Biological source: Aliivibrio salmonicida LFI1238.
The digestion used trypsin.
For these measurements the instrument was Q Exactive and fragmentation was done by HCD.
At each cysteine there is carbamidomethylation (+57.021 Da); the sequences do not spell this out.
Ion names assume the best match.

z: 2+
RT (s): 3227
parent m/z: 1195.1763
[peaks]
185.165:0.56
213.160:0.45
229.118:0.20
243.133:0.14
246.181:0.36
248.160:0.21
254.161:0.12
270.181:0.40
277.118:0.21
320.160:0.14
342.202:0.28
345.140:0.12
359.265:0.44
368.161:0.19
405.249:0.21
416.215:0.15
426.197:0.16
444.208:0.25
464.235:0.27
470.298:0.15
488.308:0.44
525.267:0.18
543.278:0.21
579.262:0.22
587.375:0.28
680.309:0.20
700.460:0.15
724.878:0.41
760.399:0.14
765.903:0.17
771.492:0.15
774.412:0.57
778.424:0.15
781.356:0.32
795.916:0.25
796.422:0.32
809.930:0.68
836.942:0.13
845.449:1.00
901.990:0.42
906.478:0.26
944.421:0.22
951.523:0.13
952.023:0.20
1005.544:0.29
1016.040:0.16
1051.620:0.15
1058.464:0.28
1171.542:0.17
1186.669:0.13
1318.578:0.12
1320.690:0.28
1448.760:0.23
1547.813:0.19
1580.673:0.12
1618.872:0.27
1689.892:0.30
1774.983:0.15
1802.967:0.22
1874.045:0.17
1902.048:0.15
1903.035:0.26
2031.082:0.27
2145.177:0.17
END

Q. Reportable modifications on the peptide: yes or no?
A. None to report.

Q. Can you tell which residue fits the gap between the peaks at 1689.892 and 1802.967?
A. They sit 113.075 apart, and that matches leucine or isoleucine (L/I) (residue mass 113.084).

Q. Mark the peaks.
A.
y2: 246.181
y3: 359.265
y4: 488.308
y5: 587.375
y6: 700.460
y7: 771.492
y20^2+: 1051.620
b4: 345.140
b5: 444.208
b6: 543.278
b8: 796.422
b13: 1320.690
b14: 1448.760
b14^2+: 724.878
b15: 1547.813
b15^2+: 774.412
b16^2+: 809.930
b17: 1689.892
b17^2+: 845.449
b18: 1802.967
b18^2+: 901.990
b19: 1902.048
b19^2+: 951.523
b20: 2031.082
b20^2+: 1016.040
y4-H2O: 470.298
b5-H2O: 426.197
b6-H2O: 525.267
b8-H2O: 778.424
b15-NH3^2+: 765.903
b17-NH3^2+: 836.942
a5: 416.215
a18: 1774.983
a19: 1874.045
precursor-NH3^2+: 1186.669
int. LV-CO: 185.165
int. LV: 213.160
int. VE: 229.118
int. EL: 243.133
int. PR: 254.161
int. LVE: 342.202
b19^2+ isotope: 952.023
b19 isotope: 1903.035

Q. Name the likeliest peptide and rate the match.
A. ASEGVVPRPLNAEQVAALVELVK, probability 99%

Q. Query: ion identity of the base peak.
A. m/z: 845.449 | Ion: b17^2+ | Description: the first 17 residues (ASEGVVPRPLNAEQVAA), charge 2+

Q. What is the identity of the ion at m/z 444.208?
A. At m/z 444.208 the ion is b5, which denotes the first 5 residues (ASEGV), charge 1+.

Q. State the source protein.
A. Aconitate hydratase B (acnB, B6EL27), residues 13 to 35.

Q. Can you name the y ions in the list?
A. y2, y3, y4, y5, y6, y7 and y20.